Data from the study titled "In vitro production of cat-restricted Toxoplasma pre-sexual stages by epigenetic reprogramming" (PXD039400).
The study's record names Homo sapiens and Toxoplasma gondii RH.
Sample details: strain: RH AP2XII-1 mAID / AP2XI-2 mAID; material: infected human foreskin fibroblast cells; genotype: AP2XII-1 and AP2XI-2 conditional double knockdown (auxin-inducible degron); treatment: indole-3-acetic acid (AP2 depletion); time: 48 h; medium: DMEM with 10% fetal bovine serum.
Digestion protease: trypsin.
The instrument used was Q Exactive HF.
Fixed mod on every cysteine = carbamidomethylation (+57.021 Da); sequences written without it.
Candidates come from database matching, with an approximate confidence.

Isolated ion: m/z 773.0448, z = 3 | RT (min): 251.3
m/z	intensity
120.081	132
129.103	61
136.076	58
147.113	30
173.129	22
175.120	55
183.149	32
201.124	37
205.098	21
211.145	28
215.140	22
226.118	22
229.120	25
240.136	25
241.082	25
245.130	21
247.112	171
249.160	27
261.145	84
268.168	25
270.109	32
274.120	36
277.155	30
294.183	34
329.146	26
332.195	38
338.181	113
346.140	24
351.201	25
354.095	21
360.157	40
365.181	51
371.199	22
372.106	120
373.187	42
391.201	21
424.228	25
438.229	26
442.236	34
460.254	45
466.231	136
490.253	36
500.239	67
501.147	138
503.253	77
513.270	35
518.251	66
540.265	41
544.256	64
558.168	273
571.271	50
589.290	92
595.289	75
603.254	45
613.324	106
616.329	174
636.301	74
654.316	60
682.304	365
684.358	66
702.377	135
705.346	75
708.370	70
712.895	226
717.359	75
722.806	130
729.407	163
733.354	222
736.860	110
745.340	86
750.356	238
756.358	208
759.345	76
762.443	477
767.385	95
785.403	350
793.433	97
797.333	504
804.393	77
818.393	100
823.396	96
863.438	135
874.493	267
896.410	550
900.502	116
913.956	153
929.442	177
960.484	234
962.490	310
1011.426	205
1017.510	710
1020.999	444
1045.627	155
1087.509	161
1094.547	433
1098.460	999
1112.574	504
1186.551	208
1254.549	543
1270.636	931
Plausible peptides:
- ISSTELATIFGVSDVDSETW(diox)K 90%
Chemical formula: C101H157N23O39 | Calculated mass: 2316.1009 Da | Explained intensity: 31% | Backbone bonds with an ion: 12 of 20 | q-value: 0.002
Matched peaks:
- 147.113: y1 +K
- 365.181: y2 +W(diox)
- 466.231: y3 +T
- 682.304: y5 +SE
- 797.333: y6 +D
- 896.410: y7 +V
- 1011.426: y8 +D
- 1098.460: y9 +S
- 1254.549: y11 +GV
- 201.124: b2 +IS
- 518.251: b5 +STE
- 702.377: b7 +LA
- 129.103: y1-18
- 371.199: b4-18
- 500.239: b5-18
- 613.324: b6-18
- 684.358: b7-18
- 785.403: b8-18
- 173.129: a2
- 490.253: a5
- 391.201: int FGVS
- 120.081: Imm-F